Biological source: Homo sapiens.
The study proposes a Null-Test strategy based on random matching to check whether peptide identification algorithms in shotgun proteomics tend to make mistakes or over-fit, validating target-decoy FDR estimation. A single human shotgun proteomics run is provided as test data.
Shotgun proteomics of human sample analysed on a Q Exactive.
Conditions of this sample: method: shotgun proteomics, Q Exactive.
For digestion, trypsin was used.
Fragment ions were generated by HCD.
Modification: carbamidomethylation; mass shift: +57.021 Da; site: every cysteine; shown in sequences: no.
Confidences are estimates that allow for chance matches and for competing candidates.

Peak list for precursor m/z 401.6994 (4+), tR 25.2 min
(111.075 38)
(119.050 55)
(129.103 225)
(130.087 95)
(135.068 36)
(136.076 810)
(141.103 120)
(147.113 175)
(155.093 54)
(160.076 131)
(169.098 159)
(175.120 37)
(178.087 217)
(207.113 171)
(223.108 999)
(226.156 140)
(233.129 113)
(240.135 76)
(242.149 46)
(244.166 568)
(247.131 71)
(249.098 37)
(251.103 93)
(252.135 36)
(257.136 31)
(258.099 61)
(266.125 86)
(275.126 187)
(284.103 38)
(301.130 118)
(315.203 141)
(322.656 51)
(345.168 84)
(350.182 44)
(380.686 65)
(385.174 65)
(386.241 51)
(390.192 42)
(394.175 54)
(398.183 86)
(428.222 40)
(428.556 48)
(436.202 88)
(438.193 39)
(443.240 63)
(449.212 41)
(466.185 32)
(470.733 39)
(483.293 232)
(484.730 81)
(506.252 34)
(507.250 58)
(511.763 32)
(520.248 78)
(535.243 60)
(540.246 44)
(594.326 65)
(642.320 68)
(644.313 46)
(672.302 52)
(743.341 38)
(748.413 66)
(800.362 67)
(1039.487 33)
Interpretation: SYAPYHHHQPAAPK
Certainty: very high
Mods: none; Formula: C74H102N22O19; Calculated mass: 1602.7692 Da; Share of listed intensity explained: 71%; Source protein: Forkhead box protein C2 (FOXC2, Q99958); Position in protein: 55-68; Neutral mass: 1602.768 Da
Matched peaks: 147.113 y1, 244.166 y2, 315.203 y3, 386.241 y4, 483.293 y5, 242.149 y5²⁺, 748.413 y7, 443.240 y8²⁺, 511.763 y9²⁺, 428.222 y11³⁺, 506.252 y13³⁺, 251.103 b2, 129.103 y1-H2O, 130.087 y1-NH3, 226.156 y2-H2O, 594.326 y6-NH3, 672.302 b12-NH3²⁺, 223.108 a2, 141.103 internal AP-CO, 169.098 internal AP, 240.135 internal PAA, 247.131 internal HH-CO, 266.125 internal HQ, 275.126 internal HH, 301.130 internal YH, 398.183 internal PYH, 438.193 internal YHH, 535.243 internal PYHH, 540.246 internal HHHQ, 800.362 internal PYHHHQ, 136.076 immonium Y, 428.556 y11³⁺ 13C